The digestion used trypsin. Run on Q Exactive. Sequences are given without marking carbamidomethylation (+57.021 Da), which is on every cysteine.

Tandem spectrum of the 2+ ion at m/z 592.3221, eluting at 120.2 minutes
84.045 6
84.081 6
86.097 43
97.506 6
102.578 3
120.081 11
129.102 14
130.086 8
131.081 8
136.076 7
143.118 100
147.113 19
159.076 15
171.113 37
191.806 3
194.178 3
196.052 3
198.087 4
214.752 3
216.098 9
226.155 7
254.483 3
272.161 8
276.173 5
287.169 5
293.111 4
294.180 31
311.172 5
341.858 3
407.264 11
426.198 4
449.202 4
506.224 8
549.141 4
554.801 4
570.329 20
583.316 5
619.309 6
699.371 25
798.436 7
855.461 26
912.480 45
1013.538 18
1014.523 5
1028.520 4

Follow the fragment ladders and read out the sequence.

Precursor neutral mass is 1182.630 Da (m/z 592.3221, charge state 2+).

Reading the y ions from the C-terminus, with water plus a proton (19.018) as the start:
y1 147.113: +128.095 = K
y2 294.180: +147.067 = F
y3 407.264: +113.084 = L/I
y4 570.329: +163.065 = Y
y5 699.371: +129.042 = E
y6 798.436: +99.065 = V
y7 855.461: +57.025 = G
y8 912.480: +57.019 = G
y9 1013.538: +101.058 = T
Whole peptide (MH+) minus the last y ion: 170.10 = possibly A + V, or G + L/I (order not shown)

The b-ion series, read from the N-terminus, with a start of 1.007 (one proton):
b2 171.113: +170.106 = possibly A + V, or G + L/I (order not shown)
b3 272.161: +101.048 = T

Combined: (170.106 Da)TGGVEYLFK. These steps give only the mass of each gap. L is written for L/I.

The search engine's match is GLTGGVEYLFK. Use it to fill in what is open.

GL weighs 170.106, for the gap of 170.106.
Its calculated mass is 1182.628 Da, and the precursor gives 1182.630.

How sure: 99%
Assignments:
y1+ 147.113
y2+ 294.180
y3+ 407.264
y4+ 570.329
y5+ 699.371
y6+ 798.436
y7+ 855.461
y8+ 912.480
y9+ 1013.538
b2+ 171.113
b3+ 272.161
y1-H2O+ 129.102
y1-NH3+ 130.086
y2-H2O+ 276.173
y10-H2O++ 554.801
b4-H2O+ 311.172
a2+ 143.118
parent-H2O++ 583.316
TG-CO internal 131.081
TG internal 159.076
TGG-H2O internal 198.087
TGG internal 216.098
EY internal 293.111
GVEY internal 449.202
Imm-E-H2O 84.045
Imm-K-NH3 84.081
Imm-L/I 86.097
Imm-F 120.081
Imm-Y 136.076